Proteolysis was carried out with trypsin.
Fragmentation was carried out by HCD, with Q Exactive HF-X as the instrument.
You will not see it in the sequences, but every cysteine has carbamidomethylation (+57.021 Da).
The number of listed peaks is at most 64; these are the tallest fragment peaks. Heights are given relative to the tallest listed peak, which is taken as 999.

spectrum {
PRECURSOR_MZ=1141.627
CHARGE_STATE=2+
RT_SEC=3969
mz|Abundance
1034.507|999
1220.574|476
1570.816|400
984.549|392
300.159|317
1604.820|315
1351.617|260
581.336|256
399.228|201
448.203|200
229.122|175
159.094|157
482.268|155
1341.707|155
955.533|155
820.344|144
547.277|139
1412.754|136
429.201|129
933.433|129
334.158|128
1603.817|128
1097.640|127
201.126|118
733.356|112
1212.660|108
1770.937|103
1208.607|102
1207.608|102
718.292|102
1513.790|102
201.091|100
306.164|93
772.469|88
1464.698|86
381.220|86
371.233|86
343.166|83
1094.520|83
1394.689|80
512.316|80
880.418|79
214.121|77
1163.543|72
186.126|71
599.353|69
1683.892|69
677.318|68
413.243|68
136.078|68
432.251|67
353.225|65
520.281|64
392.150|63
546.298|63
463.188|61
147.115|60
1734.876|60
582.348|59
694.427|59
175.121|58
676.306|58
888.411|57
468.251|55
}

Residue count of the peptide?
The peptide has 21 residues.

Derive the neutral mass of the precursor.
That works out to 2281.239 Da: (m/z − 1.00728) × 2.

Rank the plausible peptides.
EVAVLSIGTAEDIPDLLEIER, 0.99

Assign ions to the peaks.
{"y1+": 175.121, "a2+": 201.126, "b2+": 229.122, "b3+": 300.159, "a4+": 371.233, "b4-H2O+": 381.220, "b4+": 399.228, "int. AEDI": 429.201, "b5+": 512.316, "y4+": 546.298, "b6-H2O+": 581.336, "b6+": 599.353, "b7-H2O+": 694.427, "y6+": 772.469, "y8+": 984.549, "y9+": 1097.640, "y10+": 1212.660, "y11+": 1341.707, "y12+": 1412.754, "y13+": 1513.790, "y14+": 1570.816, "y15+": 1683.892, "y16+": 1770.937}

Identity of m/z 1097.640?
It is y9+ at m/z 1097.640: the last 9 residues (IPDLLEIER), charge 1+.

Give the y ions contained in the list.
y1, y4, y6, y8, y9, y10, y11, y12, y13, y14, y15 and y16.

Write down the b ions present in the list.
b2, b3, b4, b5 and b6.